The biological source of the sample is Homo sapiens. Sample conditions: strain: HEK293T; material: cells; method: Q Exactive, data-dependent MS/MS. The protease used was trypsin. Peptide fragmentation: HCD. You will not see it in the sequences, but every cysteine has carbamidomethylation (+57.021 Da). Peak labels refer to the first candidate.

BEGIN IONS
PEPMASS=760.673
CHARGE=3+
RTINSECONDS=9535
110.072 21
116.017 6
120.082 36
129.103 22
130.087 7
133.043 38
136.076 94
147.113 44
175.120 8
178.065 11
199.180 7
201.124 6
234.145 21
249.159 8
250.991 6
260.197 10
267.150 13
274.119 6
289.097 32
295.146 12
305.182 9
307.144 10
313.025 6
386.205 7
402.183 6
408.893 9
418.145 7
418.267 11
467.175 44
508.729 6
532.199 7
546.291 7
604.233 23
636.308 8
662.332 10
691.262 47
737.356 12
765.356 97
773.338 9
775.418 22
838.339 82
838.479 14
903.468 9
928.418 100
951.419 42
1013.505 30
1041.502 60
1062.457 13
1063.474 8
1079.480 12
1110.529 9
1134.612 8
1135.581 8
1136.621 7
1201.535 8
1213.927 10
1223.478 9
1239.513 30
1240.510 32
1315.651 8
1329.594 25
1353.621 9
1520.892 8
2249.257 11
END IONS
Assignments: y1 +K at 147.113, y2 +C at 307.144, y3 +C at 467.175, y4 +H at 604.233, y5 +S at 691.262, y6 +F at 838.339, y7 +I at 951.419, y8 +Q at 1079.480, y9 +C at 1239.513, b5 at 636.308, b6 +E at 765.356, b7 +Y at 928.418, b8 +I at 1041.502, b9 +C at 1201.535, b10 +Q at 1329.594, y1-H2O at 129.103, y1-NH3 at 130.087, y8-NH3 at 1062.457, a6 at 737.356, a8 at 1013.505, int. CQ at 289.097, int. ICQ at 402.183, int. FSHC at 532.199, immonium H at 110.072, immonium F at 120.082, immonium C(cam) at 133.043, immonium Y at 136.076, y9 13C at 1240.510
Possible sequences:
1) SRYTQEYICQIFSHCCK, almost certain
PTMs: only the fixed ones; Chemical formula: C97H146N28O30S3; Share of listed intensity explained: 75%; Species: Homo sapiens; Order taken from the database: S1-Q5